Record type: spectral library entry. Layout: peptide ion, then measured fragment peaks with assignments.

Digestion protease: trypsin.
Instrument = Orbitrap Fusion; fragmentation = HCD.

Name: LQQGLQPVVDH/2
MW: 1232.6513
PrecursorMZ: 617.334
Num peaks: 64
120.080 20
126.055 13
129.066 9
129.102 40
130.086 10
131.118 35
136.075 18
138.055 26
143.117 15
147.113 33
156.076 33 y1
158.092 9
169.133 13
171.112 14
173.386 14
175.119 27
183.113 10
185.092 10
186.123 13
187.144 22
191.118 10
197.128 22
199.180 15
200.139 27
204.086 10
208.097 12
215.139 22
225.123 25 b2-NH3
226.119 10
228.134 21
229.118 12
240.133 11
242.150 66 b2
244.129 9
246.181 14
271.104 35 y2
274.186 12
299.171 22 int QGL
357.177 11
370.170 32 y3
371.192 13
382.207 11
388.255 9
410.203 10 b4-NH3
411.224 24 int PVVD
427.229 13 b4
487.755 18 y9-H2O++
566.292 100 y5
585.812 12
586.768 10
599.885 9
620.330 14
677.328 27 y6-NH3
727.851 10
864.453 41 y8
872.479 10
873.427 18
887.867 9
971.516 10
974.498 12 y9-H2O
975.492 51 y9-NH3
992.512 17 y9
1007.499 21
1019.515 12
Confidence: 0.99

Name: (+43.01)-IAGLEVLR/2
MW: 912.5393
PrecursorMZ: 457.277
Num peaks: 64
120.081 11
129.102 79 a1
129.107 2
129.110 2
130.086 3
136.075 4
143.117 4 int GL-CO
147.112 2
157.097 33 b1
157.134 11
171.112 4 int GL
173.387 4
175.119 16 y1
183.112 3
185.129 7
185.164 2 int VL-CO
195.117 5
197.128 1
199.179 2
200.139 2 a2
201.073 3
201.123 2 int EV-CO
211.143 2
213.159 2 int VL
221.960 3
228.134 15 b2
229.118 2 int EV
242.150 6 int AGL
243.133 2 int LE
251.068 2
256.165 3
268.129 2
271.176 5 y2-NH3
279.039 1
283.573 2
285.156 17 b3
288.202 6 y2
294.608 2
300.155 3 int GLE
310.212 2
346.218 1
355.119 1
355.234 1
370.245 2 y3-NH3
371.191 3 int AGLE
384.253 2
387.271 14 y3
399.222 3 int GLEV
436.541 3
442.266 1
470.259 3
498.304 3 y4-H2O
503.765 1
505.276 2
516.313 36 y4
553.299 3
569.401 2
588.817 2
589.318 2
621.294 1
629.398 9 y5
686.419 65 y6
740.433 2 y7-NH3
757.456 100 y7
Confidence: 0.90

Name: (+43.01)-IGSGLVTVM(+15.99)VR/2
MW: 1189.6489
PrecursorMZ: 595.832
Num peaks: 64
120.081 23
129.102 88 a1
130.065 6
130.086 8
136.076 30
143.118 10 int GL-CO
147.113 15
157.097 23 b1
157.133 10
159.091 7
171.112 14 int GL
173.128 10 int VT-CO
173.390 14
175.119 24 y1
185.128 6
185.165 7
187.144 7
197.128 9
200.139 7
201.087 7
201.123 13 int VT
214.118 25 b2
215.139 7
226.118 14
233.165 7
240.134 11 int SGL-H2O
242.150 6
251.068 6
258.145 11 int SGL
283.140 14 b3-H2O
287.171 15
297.155 11
301.151 11 b3
315.166 15 int GSGL
340.161 69 b4-H2O
355.069 10
357.068 18
358.171 48 b4
386.240 6
396.225 9
414.233 8
421.223 14 y3
428.248 6
443.261 6 a5
456.292 8 y4-CH4SO
471.256 20 b5
475.003 7
520.291 21 y4
527.281 19
557.340 34 y5-CH4SO
565.822 6
621.339 100 y5
656.408 39 y6-CH4SO
660.364 7
720.406 92 y6
769.491 10 y7-CH4SO
826.514 18 y8-CH4SO
833.489 18 y7
880.494 6
890.511 28 y8
951.536 7
970.564 33 y10-CH4SO
977.542 6 y9
1034.566 57 y10
Confidence: 0.90

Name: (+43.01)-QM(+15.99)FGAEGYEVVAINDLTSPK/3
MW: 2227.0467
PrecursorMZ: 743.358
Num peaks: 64
120.081 35 immonium F
129.102 24 y1-H2O
136.076 88 immonium Y
143.118 16
144.077 16 a1
147.113 16 y1
170.060 12
172.072 33 b1
173.386 55
175.119 12
201.123 12
209.132 24
215.139 12 int LT
220.727 11
228.523 13
233.205 12
233.472 13
244.165 32 y2
256.358 14
263.196 13
272.122 14
302.081 19 b2-NH3
319.107 47 b2
331.198 32 y3
370.254 12
449.150 15 b3-NH3
461.166 14
464.073 12
506.171 24 b4-NH3
523.196 23 b4
534.423 12
545.328 13 y5
584.522 12
594.231 17 b5
604.957 12
608.667 12
656.560 14
668.794 13
723.274 13 b6
734.846 12
738.338 12
763.272 16 b7-NH3
774.399 48 y7
780.293 12 b7
791.623 15
887.480 40 y8
901.335 16
918.854 13
927.936 15
958.520 100 y9
1000.404 13
1010.520 16
1029.397 13
1032.478 13
1057.593 55 y10
1076.147 14
1156.650 27 y11
1338.550 12
1500.404 12
1522.582 16
1547.289 12
1594.182 12
1681.884 12
1795.143 12
Confidence: 0.90

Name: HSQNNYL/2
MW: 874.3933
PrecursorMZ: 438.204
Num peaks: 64
120.081 11
126.055 7
129.102 79
130.065 15
130.086 24
131.118 7
132.102 15 y1
136.076 100 immonium Y
143.118 27
147.113 37
157.134 21
170.060 21
171.113 8
171.149 9
173.128 20
173.387 6
175.119 30
183.113 11
185.128 15
185.165 12
186.123 7
187.144 10
195.088 8
197.129 8
201.124 23
204.134 18
215.139 14
216.098 6
216.135 8
225.098 27 b2
225.123 7
229.118 12
242.150 11
248.161 8
251.588 6
258.144 10
268.614 17
275.171 23
282.611 8 b5-NH3++
305.136 8
333.119 31
338.184 6
341.716 8
350.721 13
353.157 8 b3
372.205 8
376.218 8
388.256 16
462.202 9
467.199 14 b4
487.324 15
553.245 6 a5
564.218 11 b5-NH3
581.244 41 b5
586.393 7
591.315 9
633.360 30
648.320 12
657.353 8
738.421 6
744.392 12
748.399 6
763.345 7
776.386 7
Confidence: 0.95